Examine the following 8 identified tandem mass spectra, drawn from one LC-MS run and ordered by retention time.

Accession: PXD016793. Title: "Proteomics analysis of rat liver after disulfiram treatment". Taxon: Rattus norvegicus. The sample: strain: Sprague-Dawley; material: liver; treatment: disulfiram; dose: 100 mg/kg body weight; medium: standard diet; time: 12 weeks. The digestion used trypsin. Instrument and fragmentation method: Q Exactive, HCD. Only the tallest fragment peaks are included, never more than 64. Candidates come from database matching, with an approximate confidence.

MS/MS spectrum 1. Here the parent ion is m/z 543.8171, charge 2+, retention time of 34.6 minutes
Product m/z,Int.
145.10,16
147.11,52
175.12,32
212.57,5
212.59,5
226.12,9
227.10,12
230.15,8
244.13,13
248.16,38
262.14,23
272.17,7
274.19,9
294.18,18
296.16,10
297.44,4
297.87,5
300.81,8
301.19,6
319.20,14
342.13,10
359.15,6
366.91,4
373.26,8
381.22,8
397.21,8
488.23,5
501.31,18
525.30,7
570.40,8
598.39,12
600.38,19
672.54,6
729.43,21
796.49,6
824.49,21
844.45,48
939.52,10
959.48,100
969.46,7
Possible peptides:
* KDDKVQVVR: 99%
Calculated monoisotopic mass: 1085.6193 Da | Precursor error: +0.3 ppm | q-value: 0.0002 | Order taken from the database: K1-D2
Labelled peaks: 175.12 -> y1, 274.19 -> y2, 373.26 -> y3, 501.31 -> y4, 600.38 -> y5, 244.13 -> b2, 359.15 -> b3, 226.12 -> b2-H2O, 227.10 -> b2-NH3, 342.13 -> b3-NH3

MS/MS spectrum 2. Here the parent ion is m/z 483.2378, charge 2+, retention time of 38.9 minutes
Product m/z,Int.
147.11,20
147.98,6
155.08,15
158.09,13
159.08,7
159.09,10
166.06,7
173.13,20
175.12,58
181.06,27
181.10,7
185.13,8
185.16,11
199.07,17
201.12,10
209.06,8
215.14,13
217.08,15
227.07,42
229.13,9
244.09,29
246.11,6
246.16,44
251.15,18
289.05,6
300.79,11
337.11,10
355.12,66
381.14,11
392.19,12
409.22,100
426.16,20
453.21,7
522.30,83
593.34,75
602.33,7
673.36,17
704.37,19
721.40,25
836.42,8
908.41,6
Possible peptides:
* EDQALYAR: 99%
Calculated monoisotopic mass: 964.4614 Da | Precursor error: -0.4 ppm | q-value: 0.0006 | Order taken from the database: none
Labelled peaks: 175.12 -> y1, 246.16 -> y2, 409.22 -> y3, 522.30 -> y4, 593.34 -> y5, 721.40 -> y6, 836.42 -> y7, 158.09 -> y1-NH3, 229.13 -> y2-NH3, 392.19 -> y3-NH3, 704.37 -> y6-NH3, 227.07 -> b2-H2O, 355.12 -> b3-H2O, 426.16 -> b4-H2O, 217.08 -> a2, 185.13 -> int AL, 244.09 -> int DQ

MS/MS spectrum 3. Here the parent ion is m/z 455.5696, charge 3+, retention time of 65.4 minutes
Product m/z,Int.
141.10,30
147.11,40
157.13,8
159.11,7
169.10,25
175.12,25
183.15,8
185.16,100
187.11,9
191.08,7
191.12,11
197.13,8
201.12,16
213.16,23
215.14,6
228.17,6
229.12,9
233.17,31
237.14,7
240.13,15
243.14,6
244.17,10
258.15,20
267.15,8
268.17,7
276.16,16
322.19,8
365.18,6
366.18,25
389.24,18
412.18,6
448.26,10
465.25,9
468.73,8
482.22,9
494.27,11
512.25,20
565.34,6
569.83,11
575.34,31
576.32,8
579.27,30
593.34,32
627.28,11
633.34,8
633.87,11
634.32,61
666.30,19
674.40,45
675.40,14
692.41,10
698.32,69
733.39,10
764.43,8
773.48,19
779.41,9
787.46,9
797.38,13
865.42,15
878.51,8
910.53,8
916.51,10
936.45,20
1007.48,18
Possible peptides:
* FLPAAGDENFKR: 90%
Calculated monoisotopic mass: 1363.6884 Da | Precursor error: -1.1 ppm | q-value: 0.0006 | Order taken from the database: F1-P3, G6-K11
Labelled peaks: 175.12 -> y1, 865.42 -> y7, 936.45 -> y8, 468.73 -> y8 2+, 1007.48 -> y9, 233.17 -> a2
Probably co-isolated: VKVEHVVSVLEK (3+), giving 147.11 -> y1, 228.17 -> b2, 276.16 -> y2, 389.24 -> y3, 575.34 -> y5, 593.34 -> b5, 674.40 -> y6, 692.41 -> b6, 878.51 -> b8, 910.53 -> y8

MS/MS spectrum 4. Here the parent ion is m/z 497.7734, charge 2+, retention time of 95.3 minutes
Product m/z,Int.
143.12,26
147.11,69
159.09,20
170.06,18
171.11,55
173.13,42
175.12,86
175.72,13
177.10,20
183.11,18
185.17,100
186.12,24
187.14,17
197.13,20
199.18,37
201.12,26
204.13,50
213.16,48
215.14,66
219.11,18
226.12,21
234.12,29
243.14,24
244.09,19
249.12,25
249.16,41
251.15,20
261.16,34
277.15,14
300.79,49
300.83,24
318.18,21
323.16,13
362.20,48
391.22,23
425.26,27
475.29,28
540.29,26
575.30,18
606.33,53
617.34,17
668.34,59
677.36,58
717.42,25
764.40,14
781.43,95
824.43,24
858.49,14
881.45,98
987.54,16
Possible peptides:
* IGFAMLTNK: 99%
Calculated monoisotopic mass: 993.5317 Da | Precursor error: +0.5 ppm | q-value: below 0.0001 | Order taken from the database: none
Labelled peaks: 147.11 -> y1, 261.16 -> y2, 362.20 -> y3, 475.29 -> y4, 606.33 -> y5, 677.36 -> y6, 824.43 -> y7, 881.45 -> y8, 171.11 -> b2, 318.18 -> b3, 143.12 -> a2

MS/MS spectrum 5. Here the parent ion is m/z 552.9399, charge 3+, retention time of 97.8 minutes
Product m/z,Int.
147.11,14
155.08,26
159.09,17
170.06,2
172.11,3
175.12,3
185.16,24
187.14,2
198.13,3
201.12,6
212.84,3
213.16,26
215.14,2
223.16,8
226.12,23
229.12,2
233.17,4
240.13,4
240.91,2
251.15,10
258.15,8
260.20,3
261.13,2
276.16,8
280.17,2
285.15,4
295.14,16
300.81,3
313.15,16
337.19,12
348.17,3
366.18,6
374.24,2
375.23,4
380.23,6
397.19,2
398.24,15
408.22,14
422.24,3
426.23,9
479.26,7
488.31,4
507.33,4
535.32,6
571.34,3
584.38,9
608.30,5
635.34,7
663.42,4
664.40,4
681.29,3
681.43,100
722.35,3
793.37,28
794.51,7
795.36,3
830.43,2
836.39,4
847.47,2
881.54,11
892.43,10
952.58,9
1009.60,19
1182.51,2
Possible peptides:
* HLDLENNWM(ox)LVEK: 99%
Calculated monoisotopic mass: 1655.7977 Da | Precursor error: +0.1 ppm | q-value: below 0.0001 | Order taken from the database: H1-L2
Labelled peaks: 147.11 -> y1, 276.16 -> y2, 375.23 -> y3, 488.31 -> y4, 635.34 -> y5, 251.15 -> b2, 366.18 -> b3, 479.26 -> b4, 240.13 -> b4 2+, 608.30 -> b5, 722.35 -> b6, 836.39 -> b7, 258.15 -> y2-H2O, 571.34 -> y5-CH4SO, 348.17 -> b3-H2O, 223.16 -> a2, 159.09 -> imm W

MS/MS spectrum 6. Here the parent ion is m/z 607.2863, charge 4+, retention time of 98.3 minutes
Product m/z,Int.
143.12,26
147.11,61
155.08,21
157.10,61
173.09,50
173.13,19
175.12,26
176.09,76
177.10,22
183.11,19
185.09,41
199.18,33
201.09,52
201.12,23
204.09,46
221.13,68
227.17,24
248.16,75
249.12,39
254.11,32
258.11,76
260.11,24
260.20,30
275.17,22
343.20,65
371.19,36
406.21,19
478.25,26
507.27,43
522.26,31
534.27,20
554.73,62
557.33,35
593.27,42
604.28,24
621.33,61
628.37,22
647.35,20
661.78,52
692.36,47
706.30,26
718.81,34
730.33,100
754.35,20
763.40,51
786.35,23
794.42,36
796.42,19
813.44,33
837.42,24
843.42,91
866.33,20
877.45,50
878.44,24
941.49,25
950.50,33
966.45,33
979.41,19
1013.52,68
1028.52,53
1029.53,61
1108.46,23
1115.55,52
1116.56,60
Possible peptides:
* AGGM(ox)HHVC(cam)IEVDNINAAVM(ox)DLK: 99%
Calculated monoisotopic mass: 2425.1188 Da | Precursor error: -1.1 ppm | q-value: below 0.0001 | Order taken from the database: A1-V7, M19-D20
Labelled peaks: 147.11 -> y1, 260.20 -> y2, 522.26 -> y4, 621.33 -> y5, 692.36 -> y6, 763.40 -> y7, 877.45 -> y8, 706.30 -> b7, 866.33 -> b8, 979.41 -> b9, 1108.46 -> b10, 554.73 -> b10 2+, 604.28 -> b11 2+, 661.78 -> b12 2+, 718.81 -> b13 2+, 557.33 -> y5-CH4SO, 628.37 -> y6-CH4SO, 813.44 -> y8-CH4SO

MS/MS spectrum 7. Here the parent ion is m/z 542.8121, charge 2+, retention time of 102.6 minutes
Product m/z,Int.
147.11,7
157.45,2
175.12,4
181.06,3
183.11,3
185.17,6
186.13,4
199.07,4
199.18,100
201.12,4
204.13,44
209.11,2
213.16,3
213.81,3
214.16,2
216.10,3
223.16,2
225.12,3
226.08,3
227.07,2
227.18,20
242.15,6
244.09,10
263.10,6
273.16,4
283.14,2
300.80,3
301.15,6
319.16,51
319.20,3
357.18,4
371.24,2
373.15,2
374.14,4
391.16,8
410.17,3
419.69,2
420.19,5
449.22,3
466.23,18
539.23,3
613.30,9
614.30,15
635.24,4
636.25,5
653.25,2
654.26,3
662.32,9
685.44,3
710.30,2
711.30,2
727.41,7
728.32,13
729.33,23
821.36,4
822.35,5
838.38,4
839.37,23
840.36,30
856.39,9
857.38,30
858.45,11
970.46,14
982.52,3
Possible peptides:
* LLMGDLAPVR: 90%
Calculated monoisotopic mass: 1083.6111 Da | Precursor error: -1.3 ppm | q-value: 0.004 | Order taken from the database: G4-A7, P8-V9
Labelled peaks: 175.12 -> y1, 371.24 -> y3, 727.41 -> y7, 858.45 -> y8, 227.18 -> b2, 199.18 -> a2, 357.18 -> int GDLA

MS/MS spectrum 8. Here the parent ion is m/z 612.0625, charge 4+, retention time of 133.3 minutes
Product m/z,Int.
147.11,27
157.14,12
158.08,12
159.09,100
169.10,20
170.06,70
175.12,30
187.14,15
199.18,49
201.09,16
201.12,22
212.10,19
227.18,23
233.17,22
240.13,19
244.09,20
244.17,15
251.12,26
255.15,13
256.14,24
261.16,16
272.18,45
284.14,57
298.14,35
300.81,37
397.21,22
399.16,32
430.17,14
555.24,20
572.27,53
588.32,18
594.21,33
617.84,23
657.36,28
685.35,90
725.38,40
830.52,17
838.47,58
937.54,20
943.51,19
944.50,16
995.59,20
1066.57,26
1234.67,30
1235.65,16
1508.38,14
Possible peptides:
* KENAEIPWDQPAEVLHNWIR: 90%
Calculated monoisotopic mass: 2444.2237 Da | Precursor error: -1.1 ppm | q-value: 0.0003 | Order taken from the database: K1-E5, P7-Q10, P11-E13, N17-I19
Labelled peaks: 175.12 -> y1, 588.32 -> y4, 725.38 -> y5, 838.47 -> y6, 937.54 -> y7, 1234.67 -> y10, 617.84 -> y10 2+, 572.27 -> b5, 685.35 -> b6, 240.13 -> b2-H2O, 555.24 -> b5-NH3, 657.36 -> a6, 298.14 -> int PAE, 397.21 -> int PAEV, 399.16 -> int PWD, 430.17 -> int WDQ, 159.09 -> imm W